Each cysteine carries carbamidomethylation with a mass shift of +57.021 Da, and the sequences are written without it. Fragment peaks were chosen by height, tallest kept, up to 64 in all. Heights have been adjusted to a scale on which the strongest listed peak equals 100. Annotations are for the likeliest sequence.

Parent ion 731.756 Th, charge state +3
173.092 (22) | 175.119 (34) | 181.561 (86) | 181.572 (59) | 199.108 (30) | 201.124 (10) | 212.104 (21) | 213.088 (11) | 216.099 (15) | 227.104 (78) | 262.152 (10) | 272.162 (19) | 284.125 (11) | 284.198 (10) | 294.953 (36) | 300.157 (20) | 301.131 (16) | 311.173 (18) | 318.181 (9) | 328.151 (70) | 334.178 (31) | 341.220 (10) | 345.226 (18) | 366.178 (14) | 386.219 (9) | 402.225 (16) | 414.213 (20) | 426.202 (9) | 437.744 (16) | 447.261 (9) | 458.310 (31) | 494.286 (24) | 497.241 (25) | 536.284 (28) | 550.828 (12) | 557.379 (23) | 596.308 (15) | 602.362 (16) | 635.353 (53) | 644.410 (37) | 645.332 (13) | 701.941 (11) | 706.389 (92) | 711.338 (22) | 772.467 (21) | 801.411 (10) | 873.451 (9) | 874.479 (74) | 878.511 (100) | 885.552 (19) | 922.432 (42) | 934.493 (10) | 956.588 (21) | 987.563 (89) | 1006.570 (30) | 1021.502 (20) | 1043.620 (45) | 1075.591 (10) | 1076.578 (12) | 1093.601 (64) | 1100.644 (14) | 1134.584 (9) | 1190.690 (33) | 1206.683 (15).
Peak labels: y1 (175.119), y2 (345.226), y3 (458.310), y4 (557.379), y5 (644.410), y7 (878.511), y8 (1006.570), y9 (1093.601), y10 (1206.683), b3 (366.178), b4 (536.284), b5 (635.353), b5++ (318.181), b6 (706.389), b7++ (402.225), b8 (874.479), b8++ (437.744), b9 (987.563), b9++ (494.286), b10 (1100.644), b10++ (550.828), y9-H2O (1075.591), y9-NH3 (1076.578), a2 (201.124), int(SQ) (216.099), int(IK(+42.01)) (284.198), int(K(+42.01)VA) (341.220)
Candidate sequences:
1. DLHK(+42.01)VAPAILSQFSSVIK(+42.01)R | 90%
Elemental formula: C100H165N27O28; Calculated mass: 2192.2317 Da; Explained intensity: 48%; Bonds covered: 15 of 18; Source protein: Amino-acid acetyltransferase, mitochondrial (ARG2, P40360); Location: 59-77; Organism: Saccharomyces cerevisiae; Neutral mass: 2192.246 Da; Residues the ladder does not order: D1-H3, F13-S14

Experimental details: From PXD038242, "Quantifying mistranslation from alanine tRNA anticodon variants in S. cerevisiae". The sample analysed here came from Saccharomyces cerevisiae. Experimental condition: material: cells; medium: medium lacking leucine and uracil. Proteins were subjected to digestion with trypsin. Fragment spectra were generated by HCD and measured on Orbitrap Eclipse.